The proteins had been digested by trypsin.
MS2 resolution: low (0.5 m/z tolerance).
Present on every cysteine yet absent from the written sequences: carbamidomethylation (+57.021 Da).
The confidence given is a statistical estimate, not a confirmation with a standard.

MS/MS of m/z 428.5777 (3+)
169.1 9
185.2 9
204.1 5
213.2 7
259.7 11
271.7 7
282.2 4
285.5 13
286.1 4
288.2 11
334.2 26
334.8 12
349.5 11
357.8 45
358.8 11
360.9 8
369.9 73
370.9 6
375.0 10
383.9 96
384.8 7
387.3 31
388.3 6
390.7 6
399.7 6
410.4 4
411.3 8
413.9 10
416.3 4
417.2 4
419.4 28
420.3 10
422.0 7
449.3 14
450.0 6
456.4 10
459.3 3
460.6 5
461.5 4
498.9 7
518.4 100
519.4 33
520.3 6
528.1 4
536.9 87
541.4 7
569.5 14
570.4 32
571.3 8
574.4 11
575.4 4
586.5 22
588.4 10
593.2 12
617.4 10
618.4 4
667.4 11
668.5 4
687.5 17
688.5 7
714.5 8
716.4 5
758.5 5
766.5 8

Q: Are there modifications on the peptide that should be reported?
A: No modification to report.

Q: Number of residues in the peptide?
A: Length: 11 residues.

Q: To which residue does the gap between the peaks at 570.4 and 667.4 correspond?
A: Here the gap is 97.0, a match for proline (P) with its residue mass of 97.1.

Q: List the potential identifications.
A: VGRQEPVMVLR
Assignment confidence: 0.99

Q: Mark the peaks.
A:
* 259.7 = y4^2
* 288.2 = y2
* 334.2 = b6^2
* 357.8 = y6^2
* 375.0 = b7-H2O^2
* 383.9 = b7^2
* 387.3 = y3
* 388.3 = y3 13C
* 449.3 = b8^2
* 498.9 = b9^2
* 518.4 = y4
* 519.4 = y4 13C
* 570.4 = b5
* 571.3 = b5 13C
* 593.2 = y10^2
* 617.4 = y5
* 618.4 = y5 13C
* 667.4 = b6
* 668.5 = b6 13C
* 714.5 = y6
* 766.5 = b7

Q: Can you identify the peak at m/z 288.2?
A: Assignment for m/z 288.2: y2, i.e. the last 2 residues (LR), charge 1+.

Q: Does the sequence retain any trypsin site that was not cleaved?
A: The number of missed sites is 1: after R3.

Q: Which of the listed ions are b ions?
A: b5, b6, b7, b8 and b9.

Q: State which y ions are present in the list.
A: y2, y3, y4, y5, y6 and y10.